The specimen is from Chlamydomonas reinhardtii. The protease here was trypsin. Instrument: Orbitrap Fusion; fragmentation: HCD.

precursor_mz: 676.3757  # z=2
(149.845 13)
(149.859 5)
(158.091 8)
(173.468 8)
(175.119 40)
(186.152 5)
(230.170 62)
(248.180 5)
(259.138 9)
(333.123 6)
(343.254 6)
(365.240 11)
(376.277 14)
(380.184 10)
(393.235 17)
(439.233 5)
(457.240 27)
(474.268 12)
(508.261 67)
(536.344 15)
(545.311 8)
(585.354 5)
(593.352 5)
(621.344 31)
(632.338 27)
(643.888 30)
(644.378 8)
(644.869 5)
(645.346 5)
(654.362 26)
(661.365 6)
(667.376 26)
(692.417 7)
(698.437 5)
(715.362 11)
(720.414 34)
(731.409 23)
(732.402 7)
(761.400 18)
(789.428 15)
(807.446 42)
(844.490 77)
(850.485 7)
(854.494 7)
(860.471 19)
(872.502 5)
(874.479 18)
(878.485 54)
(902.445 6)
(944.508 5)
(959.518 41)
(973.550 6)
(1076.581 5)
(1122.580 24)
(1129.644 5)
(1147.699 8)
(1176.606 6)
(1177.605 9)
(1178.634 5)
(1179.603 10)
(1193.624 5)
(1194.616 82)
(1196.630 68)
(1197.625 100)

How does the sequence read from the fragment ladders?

With m/z 676.3757 and charge 2+, the precursor has a neutral mass of 1350.737 Da.

y series, C-terminal residue first, counted from water plus a proton (19.018):
y1 175.119: +156.101 = R
y 474.268: +299.149 = a gap consistent with L/I + W
y 545.311: +71.043 = A
y 632.338: +87.027 = S
y 731.409: +99.071 = V
y 844.490: +113.081 = L/I
y 959.518: +115.028 = D
Between the last y ion and the whole peptide (MH+): 392.23 = Y with the terminal +229.16

Take a proton (1.007) as the start and read the b series from the N-terminus:
b1 393.235: +392.228 = Y with the terminal +229.16
b2 508.261: +115.026 = D
b3 621.344: +113.083 = L/I
b4 720.414: +99.070 = V
b5 807.446: +87.032 = S
b6 878.485: +71.039 = A
b8 1076.581: +198.096 = a gap consistent with P + T
Gap from the last b ion to MH+ - H2O: 257.15 = a gap consistent with R + T

Joining the ladders at b 1076.581 and y 175.119: 101.05 = T

From these steps alone: [TMT6plex]-YDLVSA<gap 198.096>TR. L is written for L/I.

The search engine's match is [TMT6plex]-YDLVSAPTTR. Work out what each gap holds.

198.096 = PT (calculated 198.100)
The whole peptide comes to 1350.735 Da, against 1350.737 measured.

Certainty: firm, 99%
Peak labels: y1 (175.119), y4 (474.268), y5 (545.311), y6 (632.338), y7 (731.409), y8 (844.490), y9 (959.518), b1 (393.235), b2 (508.261), b3 (621.344), b4 (720.414), b5 (807.446), b6 (878.485), b8 (1076.581), y1-NH3 (158.091), y2-NH3 (259.138), y4-NH3 (457.240), b6-H2O (860.471), a1 (365.240), a3 (593.352), a4 (692.417), a6 (850.485), parent-H2O++ (667.376), intact tag (230.170)